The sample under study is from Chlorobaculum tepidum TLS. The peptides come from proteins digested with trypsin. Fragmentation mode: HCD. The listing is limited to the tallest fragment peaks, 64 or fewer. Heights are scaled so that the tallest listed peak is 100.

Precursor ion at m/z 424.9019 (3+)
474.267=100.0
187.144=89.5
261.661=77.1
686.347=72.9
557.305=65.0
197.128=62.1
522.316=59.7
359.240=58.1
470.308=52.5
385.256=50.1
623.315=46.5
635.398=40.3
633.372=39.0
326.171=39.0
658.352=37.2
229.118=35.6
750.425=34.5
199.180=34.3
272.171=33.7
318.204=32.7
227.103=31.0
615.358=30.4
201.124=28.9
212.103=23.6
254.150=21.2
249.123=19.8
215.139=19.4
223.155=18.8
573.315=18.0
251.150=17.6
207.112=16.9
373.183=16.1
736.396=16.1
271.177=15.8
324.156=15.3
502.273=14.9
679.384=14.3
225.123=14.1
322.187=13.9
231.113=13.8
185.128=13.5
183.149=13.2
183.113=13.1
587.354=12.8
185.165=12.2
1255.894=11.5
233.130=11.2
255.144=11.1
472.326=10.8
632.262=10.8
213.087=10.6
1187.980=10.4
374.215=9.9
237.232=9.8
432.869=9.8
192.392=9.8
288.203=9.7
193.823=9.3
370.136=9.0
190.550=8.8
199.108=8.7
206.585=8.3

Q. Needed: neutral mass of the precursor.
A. Applying (m/z − 1.00728) × 3 yields 1271.684 Da.

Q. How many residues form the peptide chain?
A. Number of residues: 11.

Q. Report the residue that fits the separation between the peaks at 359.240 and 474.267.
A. It works out to 115.027, which fits aspartate (D) (residue mass 115.027).

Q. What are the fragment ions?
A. 288.203 y2 +LR; 359.240 y3 +A; 474.267 y4 +D; 587.354 y5 +I; 185.128 b2 +AL; 557.305 b5 +RTD; 686.347 b6 +E; 271.177 y2-17; 658.352 a6; 373.183 internal RTD

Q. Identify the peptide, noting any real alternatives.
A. ALRTDEIDALR
Estimated probability: 99%

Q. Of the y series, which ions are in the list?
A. y2, y3, y4 and y5.

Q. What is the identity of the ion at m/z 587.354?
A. That's y5 at m/z 587.354, in other words the last 5 residues (IDALR), charge 1+.

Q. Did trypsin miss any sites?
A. The enzyme failed to cut after R3, giving a count of 1.

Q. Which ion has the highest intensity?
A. You are looking at y4 at m/z 474.267, which corresponds to the last 4 residues (DALR), charge 1+.